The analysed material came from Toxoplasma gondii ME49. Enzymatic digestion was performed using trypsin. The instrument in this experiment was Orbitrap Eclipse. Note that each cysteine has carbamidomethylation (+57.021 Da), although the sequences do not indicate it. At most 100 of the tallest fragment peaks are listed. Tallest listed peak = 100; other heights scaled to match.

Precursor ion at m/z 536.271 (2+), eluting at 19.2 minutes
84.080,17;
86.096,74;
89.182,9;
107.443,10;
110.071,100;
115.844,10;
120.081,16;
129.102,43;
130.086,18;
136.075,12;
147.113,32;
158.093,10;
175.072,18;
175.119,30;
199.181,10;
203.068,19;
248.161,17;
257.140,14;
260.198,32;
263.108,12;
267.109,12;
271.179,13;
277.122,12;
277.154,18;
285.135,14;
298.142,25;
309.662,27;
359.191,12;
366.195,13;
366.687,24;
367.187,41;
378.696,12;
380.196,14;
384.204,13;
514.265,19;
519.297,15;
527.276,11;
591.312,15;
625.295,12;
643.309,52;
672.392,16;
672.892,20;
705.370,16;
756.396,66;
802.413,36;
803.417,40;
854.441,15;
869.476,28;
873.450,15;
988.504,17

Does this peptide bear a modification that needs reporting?
No modification to report.

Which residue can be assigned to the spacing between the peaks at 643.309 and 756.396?
gap=113.087; residue=leucine or isoleucine (L/I); residue mass=113.084

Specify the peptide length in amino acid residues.
9 residues long.

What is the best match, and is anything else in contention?
DSLLEHETK
Assignment confidence: 0.99
Could also be: none

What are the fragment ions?
mz,ion
84.08,Imm-K-NH3
86.10,Imm-L/I
110.07,Imm-H
129.10,y1-H2O+
130.09,y1-NH3+
147.11,y1+
175.07,a2+
203.07,b2+
248.16,y2+
267.11,int EH
298.14,b3-H2O+
359.19,y3-H2O+
378.70,y6++
380.20,int LEH
514.27,y4+
625.30,y5-H2O+
643.31,y5+
756.40,y6+
869.48,y7+
Another precursor seems to contribute: HFVPHNAPNSELSR, 3+, precursor 535.60. Ions: y1+ 175.12, b2+ 285.14, b3+ 384.20, y5+ 591.31, y7+ 802.41, y8+ 873.45